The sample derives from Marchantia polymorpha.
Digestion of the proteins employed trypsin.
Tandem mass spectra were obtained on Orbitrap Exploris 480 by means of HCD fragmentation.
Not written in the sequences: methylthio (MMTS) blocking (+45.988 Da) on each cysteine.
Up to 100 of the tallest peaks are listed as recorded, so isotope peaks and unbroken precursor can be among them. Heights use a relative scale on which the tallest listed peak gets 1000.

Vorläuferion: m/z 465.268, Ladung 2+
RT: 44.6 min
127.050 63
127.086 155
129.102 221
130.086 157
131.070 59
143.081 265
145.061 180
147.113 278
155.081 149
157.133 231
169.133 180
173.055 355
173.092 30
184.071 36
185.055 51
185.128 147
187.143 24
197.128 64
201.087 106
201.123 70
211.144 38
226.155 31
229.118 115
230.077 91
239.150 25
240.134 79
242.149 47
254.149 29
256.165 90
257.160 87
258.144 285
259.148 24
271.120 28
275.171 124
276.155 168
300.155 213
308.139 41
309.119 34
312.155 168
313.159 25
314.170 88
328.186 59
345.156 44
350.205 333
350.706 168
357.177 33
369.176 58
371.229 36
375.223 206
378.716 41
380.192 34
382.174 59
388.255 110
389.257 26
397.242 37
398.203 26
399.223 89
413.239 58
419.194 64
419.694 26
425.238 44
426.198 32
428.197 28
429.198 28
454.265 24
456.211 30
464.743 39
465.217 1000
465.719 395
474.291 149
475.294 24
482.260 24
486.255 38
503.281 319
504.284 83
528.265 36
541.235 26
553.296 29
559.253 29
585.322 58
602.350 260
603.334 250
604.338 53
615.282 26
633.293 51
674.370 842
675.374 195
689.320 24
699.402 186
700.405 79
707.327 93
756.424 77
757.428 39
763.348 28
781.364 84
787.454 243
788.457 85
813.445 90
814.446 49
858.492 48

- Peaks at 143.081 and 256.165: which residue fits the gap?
  It works out to 113.084, which fits leucine or isoleucine (L/I) (residue mass 113.084).

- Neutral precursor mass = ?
  It comes to 928.521 Da, via (m/z − 1.00728) × 2.

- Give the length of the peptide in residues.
  Length: 9 residues.

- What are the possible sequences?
  #1 AAIAEVVEK	0.99

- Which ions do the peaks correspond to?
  {"147.113": "y1", "276.155": "y2", "375.223": "y3", "474.291": "y4", "603.334": "y5", "674.370": "y6", "787.454": "y7", "858.492": "y8", "143.081": "b2", "256.165": "b3", "129.102": "y1-H2O", "130.086": "y1-NH3", "258.144": "y2-H2O", "585.322": "y5-H2O", "300.155": "int(AEV)", "314.170": "int(IAE)", "328.186": "int(EVV)", "399.223": "int(AEVV)", "413.239": "int(IAEV)", "259.148": "y2-H2O+i", "475.294": "y4+i", "604.338": "y5+i", "675.374": "y6+i", "788.457": "y7+i"}

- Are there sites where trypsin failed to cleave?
  No site was missed.

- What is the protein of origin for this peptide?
  Mitochondrial pyruvate carrier (AXG93_2022s1060, A0A176VZD5), residues 102 to 110.